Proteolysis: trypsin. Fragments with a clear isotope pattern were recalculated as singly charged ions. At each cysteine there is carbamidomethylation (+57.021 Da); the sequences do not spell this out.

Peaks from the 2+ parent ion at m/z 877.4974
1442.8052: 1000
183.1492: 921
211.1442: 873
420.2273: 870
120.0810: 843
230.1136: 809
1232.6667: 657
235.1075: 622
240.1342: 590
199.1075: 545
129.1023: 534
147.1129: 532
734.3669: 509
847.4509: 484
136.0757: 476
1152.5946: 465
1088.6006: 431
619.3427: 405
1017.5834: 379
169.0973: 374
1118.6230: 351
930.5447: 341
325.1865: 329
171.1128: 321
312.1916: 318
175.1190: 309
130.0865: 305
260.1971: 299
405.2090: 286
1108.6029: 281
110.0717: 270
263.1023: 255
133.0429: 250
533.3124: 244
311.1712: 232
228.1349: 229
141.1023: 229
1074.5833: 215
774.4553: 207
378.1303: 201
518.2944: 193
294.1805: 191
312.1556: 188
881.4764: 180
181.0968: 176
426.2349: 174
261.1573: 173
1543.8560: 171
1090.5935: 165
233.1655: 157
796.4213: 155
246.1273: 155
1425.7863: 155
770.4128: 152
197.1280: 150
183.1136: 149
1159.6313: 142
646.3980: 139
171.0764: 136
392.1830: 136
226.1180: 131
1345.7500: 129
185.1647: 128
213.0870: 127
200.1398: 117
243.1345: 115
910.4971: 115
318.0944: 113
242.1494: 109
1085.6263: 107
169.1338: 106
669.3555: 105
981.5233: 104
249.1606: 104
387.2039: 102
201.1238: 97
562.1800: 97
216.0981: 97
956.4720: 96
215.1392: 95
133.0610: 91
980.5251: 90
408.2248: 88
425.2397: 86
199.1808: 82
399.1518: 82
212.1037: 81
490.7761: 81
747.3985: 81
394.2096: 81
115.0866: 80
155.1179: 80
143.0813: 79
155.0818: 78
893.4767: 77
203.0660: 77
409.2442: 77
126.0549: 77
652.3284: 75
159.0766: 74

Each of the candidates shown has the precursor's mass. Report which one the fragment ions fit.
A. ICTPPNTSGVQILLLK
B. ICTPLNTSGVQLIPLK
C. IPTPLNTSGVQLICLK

It's C: IPTPLNTSGVQLICLK. b and y ion matches: 2 for A, 2 for B and 18 for C.

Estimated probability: 0.99
Peak labels:
129.1023	y1-H2O
130.0865	y1-NH3
133.0429	C(cam) immonium
147.1129	y1
183.1492	a2
211.1442	b2
260.1971	y2
294.1805	b3-H2O
312.1916	b3
325.1865	internal PLN
387.2039	internal LIC
409.2442	b4
420.2273	y3
426.2349	internal TPLN
533.3124	y4
619.3427	b6-NH3
646.3980	y5
774.4553	y6
881.4764	b9
930.5447	y8
1017.5834	y9
1090.5935	b11-H2O
1108.6029	b11
1118.6230	y10
1232.6667	y11
1345.7500	y12
1425.7863	y13-NH3
1442.8052	y13
1543.8560	y14